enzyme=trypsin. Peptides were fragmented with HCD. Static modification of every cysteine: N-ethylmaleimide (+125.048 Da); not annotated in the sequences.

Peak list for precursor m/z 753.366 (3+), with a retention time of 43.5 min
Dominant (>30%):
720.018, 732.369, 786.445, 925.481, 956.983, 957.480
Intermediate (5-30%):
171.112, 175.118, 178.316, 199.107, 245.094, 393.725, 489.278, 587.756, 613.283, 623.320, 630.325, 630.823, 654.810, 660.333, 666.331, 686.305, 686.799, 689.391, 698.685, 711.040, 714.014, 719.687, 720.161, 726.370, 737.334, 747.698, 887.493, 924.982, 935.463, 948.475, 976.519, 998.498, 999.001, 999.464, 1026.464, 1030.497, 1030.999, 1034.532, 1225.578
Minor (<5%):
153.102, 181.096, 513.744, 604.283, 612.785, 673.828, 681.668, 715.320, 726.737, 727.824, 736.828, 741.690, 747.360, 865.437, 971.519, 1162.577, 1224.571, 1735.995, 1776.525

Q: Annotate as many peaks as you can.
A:
- 175.118: y1 +R
- 489.278: y4 +NSL
- 689.391: y6 +SI
- 786.445: y7 +P
- 393.725: y7++
- 887.493: y8 +T
- 1034.532: y9 +M(ox)
- 1162.577: y11 +GA
- 630.325: y12++ +P
- 673.828: y13++ +S
- 956.983: y18++
- 1030.497: y19++ +M(ox)
- 719.687: y20+++ +P
- 199.107: b2 +TP
- 999.464: b9
- 1224.571: b12 +PGA
- 612.785: b12++
- 686.305: b13++ +M(ox)
- 736.828: b14++ +T
- 924.982: y18-CH4SO++
- 948.475: y18-NH3++
- 998.498: y19-CH4SO++
- 181.096: b2-H2O
- 935.463: b9-CH4SO
- 604.283: b12-NH3++
- 727.824: b14-H2O++
- 171.112: a2
- 747.360: p-H2O+++
- 747.698: p-NH3+++
- 613.283: b12++ M+1
- 630.823: y12++ M+1
- 737.334: b14++ M+1
- 1225.578: b12 M+1

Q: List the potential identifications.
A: TPM(ox)PSRPESPGAM(ox)TPSINSLR [0.99]